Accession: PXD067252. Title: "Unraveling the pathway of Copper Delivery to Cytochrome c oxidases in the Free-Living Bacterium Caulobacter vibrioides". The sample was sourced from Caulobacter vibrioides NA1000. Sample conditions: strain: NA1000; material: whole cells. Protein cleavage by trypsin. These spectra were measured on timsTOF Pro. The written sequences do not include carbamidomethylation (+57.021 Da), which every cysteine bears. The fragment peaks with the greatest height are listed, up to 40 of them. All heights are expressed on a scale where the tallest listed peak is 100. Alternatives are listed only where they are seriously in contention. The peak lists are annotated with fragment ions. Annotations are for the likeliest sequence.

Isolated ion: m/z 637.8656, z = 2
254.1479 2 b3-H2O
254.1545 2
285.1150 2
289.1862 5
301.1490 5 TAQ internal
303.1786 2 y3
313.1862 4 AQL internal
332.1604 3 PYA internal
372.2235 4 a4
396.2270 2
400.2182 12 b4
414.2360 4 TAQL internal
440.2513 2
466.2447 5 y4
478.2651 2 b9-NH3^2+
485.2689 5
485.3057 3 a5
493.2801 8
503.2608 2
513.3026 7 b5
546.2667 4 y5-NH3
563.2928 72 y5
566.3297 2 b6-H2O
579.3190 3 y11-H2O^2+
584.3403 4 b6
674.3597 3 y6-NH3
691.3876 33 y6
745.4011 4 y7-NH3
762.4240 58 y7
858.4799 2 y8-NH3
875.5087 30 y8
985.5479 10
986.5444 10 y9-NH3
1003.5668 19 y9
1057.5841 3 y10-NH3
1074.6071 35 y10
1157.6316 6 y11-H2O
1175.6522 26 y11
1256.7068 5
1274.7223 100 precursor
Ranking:
#1 VTAQLAKPYAGR [0.99]
Formula: C57H95N17O16; Theoretical neutral mass: 1273.7143 Da; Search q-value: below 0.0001; From protein: ATP synthase gamma chain (atpG, B8H5I1); Measured neutral mass: 1273.717 Da